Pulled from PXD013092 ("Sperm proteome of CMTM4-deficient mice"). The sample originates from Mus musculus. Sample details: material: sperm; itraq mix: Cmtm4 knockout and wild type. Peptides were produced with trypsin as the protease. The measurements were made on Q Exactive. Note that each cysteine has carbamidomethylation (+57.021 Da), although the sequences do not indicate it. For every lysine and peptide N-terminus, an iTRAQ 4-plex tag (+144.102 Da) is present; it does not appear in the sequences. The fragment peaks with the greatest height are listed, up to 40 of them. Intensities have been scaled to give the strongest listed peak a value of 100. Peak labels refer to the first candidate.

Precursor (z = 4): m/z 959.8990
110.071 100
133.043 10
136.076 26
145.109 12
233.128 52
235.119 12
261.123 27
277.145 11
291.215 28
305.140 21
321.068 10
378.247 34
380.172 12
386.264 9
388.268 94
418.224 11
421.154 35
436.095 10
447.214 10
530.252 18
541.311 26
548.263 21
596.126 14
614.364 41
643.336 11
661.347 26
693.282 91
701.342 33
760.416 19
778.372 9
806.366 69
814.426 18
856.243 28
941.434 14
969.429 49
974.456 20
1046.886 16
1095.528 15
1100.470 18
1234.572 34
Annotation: y1+ = 291.215; y2+ = 378.247; y3+ = 541.311; y4+ = 701.342; y5+ = 814.426; y6+ = 974.456; y8+ = 1234.572; b1+ = 305.140; b2+ = 418.224; b4+ = 693.282; b5+ = 806.366; b6+ = 969.429; b7+ = 1100.470; b14++ = 1046.886; a1+ = 277.145; a5+ = 778.372; a6+ = 941.434; internal PY-CO = 233.128; internal HP = 235.119; internal PY = 261.123; internal CC = 321.068; internal PYC = 421.154; internal CCD = 436.095; internal CCCD = 596.126; internal PYCCCD = 856.243; H immonium = 110.071; C(cam) immonium = 133.043; Y immonium = 136.076; intact tag = 145.109
Top candidate: CLCDLYMHPYCCCDLHPYPYCLCYSK, 0.99
Modified residues: only the fixed ones
Formula: C161[13C]6H242N40[15N]2O46S8
Calculated mass: 3835.5796 Da
Precursor mass error: -3.3 ppm
Matched intensity: 75%
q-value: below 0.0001
Observed mass: 3835.567 Da
Order taken from the database: C3-D4, H8-D14, L15-Y18, P19-Y20